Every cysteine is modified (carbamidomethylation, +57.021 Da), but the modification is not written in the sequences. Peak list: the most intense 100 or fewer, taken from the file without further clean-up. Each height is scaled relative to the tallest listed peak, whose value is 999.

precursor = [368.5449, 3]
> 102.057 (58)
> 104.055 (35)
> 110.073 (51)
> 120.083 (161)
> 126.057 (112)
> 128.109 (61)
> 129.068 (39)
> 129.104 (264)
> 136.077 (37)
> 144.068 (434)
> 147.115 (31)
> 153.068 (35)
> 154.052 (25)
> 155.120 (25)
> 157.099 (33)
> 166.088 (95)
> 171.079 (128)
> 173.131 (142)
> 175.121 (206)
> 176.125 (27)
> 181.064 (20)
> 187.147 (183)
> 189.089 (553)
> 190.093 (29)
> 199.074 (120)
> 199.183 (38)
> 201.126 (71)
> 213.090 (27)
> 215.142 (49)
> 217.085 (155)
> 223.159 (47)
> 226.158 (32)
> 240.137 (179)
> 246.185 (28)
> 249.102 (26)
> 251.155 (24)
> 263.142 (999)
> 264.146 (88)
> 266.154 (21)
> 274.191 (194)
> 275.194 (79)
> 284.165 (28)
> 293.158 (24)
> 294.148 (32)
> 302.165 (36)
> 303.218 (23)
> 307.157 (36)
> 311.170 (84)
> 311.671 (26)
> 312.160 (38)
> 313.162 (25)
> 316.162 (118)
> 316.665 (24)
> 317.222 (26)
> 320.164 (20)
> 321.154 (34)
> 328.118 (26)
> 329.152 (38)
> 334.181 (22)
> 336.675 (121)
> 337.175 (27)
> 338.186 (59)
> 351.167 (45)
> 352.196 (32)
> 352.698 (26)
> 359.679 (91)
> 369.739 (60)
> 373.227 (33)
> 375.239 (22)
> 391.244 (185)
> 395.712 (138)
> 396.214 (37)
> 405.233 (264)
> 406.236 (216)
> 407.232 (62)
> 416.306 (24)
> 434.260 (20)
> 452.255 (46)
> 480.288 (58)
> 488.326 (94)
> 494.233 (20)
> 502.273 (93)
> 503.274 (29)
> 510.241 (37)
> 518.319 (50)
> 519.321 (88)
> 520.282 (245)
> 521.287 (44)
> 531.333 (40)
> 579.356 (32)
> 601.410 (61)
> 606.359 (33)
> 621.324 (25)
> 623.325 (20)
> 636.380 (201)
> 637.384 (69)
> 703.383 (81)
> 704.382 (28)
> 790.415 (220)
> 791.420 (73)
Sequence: VTLSGDDLKR - 0.90
Monoisotopic mass: 1102.5982 Da; Precursor error: +13.2 ppm; Cleavages seen: 7 of 9; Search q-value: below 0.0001; Source protein: Adhesin domain-containing protein (CKN69_00425, A0A7Z8G5Q1); Residues: 433-442; Organism: Carnobacterium divergens
Fragment assignments:
175.121	y1
303.218	y2
416.306	y3
531.333	y4
703.383	y6
352.196	y6++
790.415	y7
395.712	y7++
264.146	y7+++
452.255	y8++
201.126	b2
173.131	a2
176.125	y1 iso1
352.698	y6++ iso1
396.214	y7++ iso1
704.382	y6 iso1
791.420	y7 iso1
Further peaks fit a co-eluting peptide: VGVYAVK, 2+, precursor 368.23. Ions: y1 147.115, b2 157.099, y2 246.185, y3 317.222, y4 480.288, y5 579.356, y6 636.380

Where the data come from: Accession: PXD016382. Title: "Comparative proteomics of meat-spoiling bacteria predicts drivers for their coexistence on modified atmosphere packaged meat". Sample conditions: material: bacterial cells; medium: meat simulation medium; time: exponential growth phase. Protease: trypsin. Spectra were recorded on Q Exactive HF-X using HCD fragmentation.